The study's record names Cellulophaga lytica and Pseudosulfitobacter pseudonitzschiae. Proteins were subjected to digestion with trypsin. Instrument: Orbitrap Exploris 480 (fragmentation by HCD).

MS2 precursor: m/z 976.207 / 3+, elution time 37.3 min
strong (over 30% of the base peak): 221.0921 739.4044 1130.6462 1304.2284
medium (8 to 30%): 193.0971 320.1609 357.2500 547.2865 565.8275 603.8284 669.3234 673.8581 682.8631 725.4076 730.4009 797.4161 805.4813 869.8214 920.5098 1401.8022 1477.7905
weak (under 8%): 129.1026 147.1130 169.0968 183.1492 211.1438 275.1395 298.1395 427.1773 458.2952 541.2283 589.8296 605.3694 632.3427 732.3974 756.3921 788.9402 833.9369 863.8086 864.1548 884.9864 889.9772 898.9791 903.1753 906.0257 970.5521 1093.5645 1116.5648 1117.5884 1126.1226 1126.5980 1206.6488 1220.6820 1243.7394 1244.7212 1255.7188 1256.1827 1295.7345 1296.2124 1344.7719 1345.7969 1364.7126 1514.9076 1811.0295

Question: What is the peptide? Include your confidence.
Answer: GYVPAEENKKPGAAIGTIPIDSIFTPIK
Match confidence: high

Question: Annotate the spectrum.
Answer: 147.1130 is y1, 357.2500 is y3, 458.2952 is y4, 605.3694 is y5, 805.4813 is y7, 920.5098 is y8, 1130.6462 is y10, 565.8275 is y10^2, 1243.7394 is y11, 1344.7719 is y12, 1401.8022 is y13, 1514.9076 is y14, 1811.0295 is y18, 906.0257 is y18^2, 1304.2284 is y25^2, 869.8214 is y25^3, 221.0921 is b2, 320.1609 is b3, 1116.5648 is b10, 898.9791 is b18^2, 129.1026 is y1-H2O, 833.9369 is b17-NH3^2, 889.9772 is b18-H2O^2, 193.0971 is a2, 169.0968 is internal PA, 183.1492 is internal IP-CO, 211.1438 is internal IP, 298.1395 is internal PAE, 541.2283 is internal PAEEN, 669.3234 is internal PAEENK